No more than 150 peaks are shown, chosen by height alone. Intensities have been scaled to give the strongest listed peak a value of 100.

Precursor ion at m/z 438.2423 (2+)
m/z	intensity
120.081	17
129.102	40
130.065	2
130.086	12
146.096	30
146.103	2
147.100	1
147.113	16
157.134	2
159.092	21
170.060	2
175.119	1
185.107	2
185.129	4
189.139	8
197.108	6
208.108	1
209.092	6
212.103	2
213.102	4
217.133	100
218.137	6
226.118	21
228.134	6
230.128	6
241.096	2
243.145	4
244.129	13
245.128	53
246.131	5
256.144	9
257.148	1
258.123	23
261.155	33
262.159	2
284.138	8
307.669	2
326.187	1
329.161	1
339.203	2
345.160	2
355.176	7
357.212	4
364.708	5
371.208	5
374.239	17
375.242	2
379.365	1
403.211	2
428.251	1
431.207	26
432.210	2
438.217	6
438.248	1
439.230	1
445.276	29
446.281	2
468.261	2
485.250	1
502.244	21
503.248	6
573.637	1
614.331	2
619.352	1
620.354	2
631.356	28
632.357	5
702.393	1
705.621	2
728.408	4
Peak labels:
F immonium	120.081
y1-H2O+	129.102
y1-NH3+	130.086
a1+	146.096
a1+ isotope	147.100
y1+	147.113
int. AL-CO	157.134
W immonium	159.092
int. AL	185.129
a2+	217.133
a2+ isotope	218.137
int. LN	228.134
int. AW-CO	230.128
y2-H2O+	243.145
y2-NH3+	244.129
b2+	245.128
b2+ isotope	246.131
int. AW	258.123
y2+	261.155
y2+ isotope	262.159
y5-NH3++	307.669
int. AWA	329.161
y3-NH3+	357.212
int. WAL	371.208
y3+	374.239
y3+ isotope	375.242
a3+	403.211
y4-NH3+	428.251
b3+	431.207
b3+ isotope	432.210
y4+	445.276
y4+ isotope	446.281
int. WALN	485.250
b4+	502.244
b4+ isotope	503.248
y5-NH3+	614.331
y5+	631.356
y5+ isotope	632.357
y6+	702.393
Putative peptide: [Delta:H(2)C(2)]-FAWALNK
Posterior probability: 85%
PTMs: an acetaldehyde adduct on the N-terminus; Precursor error: -0.1 ppm; Protein match: Large ribosomal subunit protein uL10 (rplJ, B9L7J4); Stretches of unproven order: none

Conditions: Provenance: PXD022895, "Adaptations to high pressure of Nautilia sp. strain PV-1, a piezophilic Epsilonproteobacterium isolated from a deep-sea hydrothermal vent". The sample comes from Nautilia sp. PV-1. Conditions of this sample: strain: PV-1; material: cells; genome: NZ_CP026530. The digestion used trypsin. The mass spectrometer was Q Exactive HF.